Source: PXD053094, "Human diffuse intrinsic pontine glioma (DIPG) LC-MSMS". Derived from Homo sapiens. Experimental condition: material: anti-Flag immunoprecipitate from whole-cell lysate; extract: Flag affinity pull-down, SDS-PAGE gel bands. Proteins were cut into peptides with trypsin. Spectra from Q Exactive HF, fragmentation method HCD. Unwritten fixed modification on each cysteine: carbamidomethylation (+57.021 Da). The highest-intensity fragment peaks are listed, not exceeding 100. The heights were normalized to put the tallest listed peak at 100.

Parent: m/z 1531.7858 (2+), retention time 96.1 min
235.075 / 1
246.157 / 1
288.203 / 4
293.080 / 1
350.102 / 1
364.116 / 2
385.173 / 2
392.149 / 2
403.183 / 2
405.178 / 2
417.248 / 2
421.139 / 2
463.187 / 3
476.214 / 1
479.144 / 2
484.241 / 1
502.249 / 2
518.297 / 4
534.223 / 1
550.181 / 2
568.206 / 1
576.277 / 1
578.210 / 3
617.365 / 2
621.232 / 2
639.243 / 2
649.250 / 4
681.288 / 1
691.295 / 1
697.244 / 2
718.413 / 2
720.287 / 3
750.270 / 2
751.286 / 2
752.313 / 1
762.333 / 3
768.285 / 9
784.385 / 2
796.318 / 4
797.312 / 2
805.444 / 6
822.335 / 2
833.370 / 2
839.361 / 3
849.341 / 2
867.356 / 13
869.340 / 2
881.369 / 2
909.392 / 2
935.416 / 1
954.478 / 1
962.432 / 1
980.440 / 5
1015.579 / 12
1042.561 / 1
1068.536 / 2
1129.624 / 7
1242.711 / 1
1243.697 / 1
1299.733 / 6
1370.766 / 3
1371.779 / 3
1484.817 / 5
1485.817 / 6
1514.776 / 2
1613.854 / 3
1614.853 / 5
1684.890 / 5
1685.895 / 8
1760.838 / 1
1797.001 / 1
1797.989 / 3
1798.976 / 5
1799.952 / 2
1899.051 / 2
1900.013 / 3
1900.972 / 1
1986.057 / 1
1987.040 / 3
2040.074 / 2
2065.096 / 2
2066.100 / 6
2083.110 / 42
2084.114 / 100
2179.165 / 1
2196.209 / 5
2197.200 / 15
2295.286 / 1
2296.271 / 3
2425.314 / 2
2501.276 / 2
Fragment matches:
  2084.114 y20+ isotope
  2083.110 y20+
  867.356 b8+
  1015.579 y9+
  768.285 b7+
  1685.895 y16+ isotope
  1129.624 y10+
  1299.733 y12+
  1485.817 y14+ isotope
  2066.100 y20-NH3+
  805.444 y7+
  1684.890 y16+
  980.440 b9+
  2196.209 y21+
  1484.817 y14+
  1614.853 y15+ isotope
  518.297 y4+
  288.203 y2+
  1613.854 y15+
  1371.779 y13+ isotope
  1797.989 y17+
  463.187 int(AM(+31.99)EV)
  1370.766 y13+
  839.361 a8+
  392.149 int(M(+31.99)EV)
  639.243 b6+
  849.341 b8-H2O+
  718.413 y6+
  2065.096 y20-H2O+
  617.365 y5+
  479.144 int(DAM(+31.99)E)
  405.178 b4+
  621.232 b6-H2O+
  750.270 b7-H2O+
  421.139 int(ADAM(+31.99))
  1899.051 y18+
  364.116 int(AM(+31.99)E)
  417.248 y3+
  1242.711 y11+
  476.214 b5+
  1986.057 y19+
  235.075 int(AM(+31.99))
  350.102 int(DAM(+31.99))
  293.080 int(M(+31.99)E)
  962.432 b9-H2O+
  2179.165 y21-NH3+
  2295.286 y22+
Top hit: AFADAM(+31.99)EVIPSTLAENAGLNPISTVTELR
Assignment confidence: 0.90
Other possibilities: none in contention
Mods: dioxidation on M6
Calculated mass: 3061.5278 Da
Explained intensity: 75%
Source protein: T-complex protein 1 subunit delta (CCT4, P50991)
Organism: Homo sapiens
Measured neutral mass: 3061.557 Da
Stretches of unproven order: A1-D4, P21-I22, L28-R29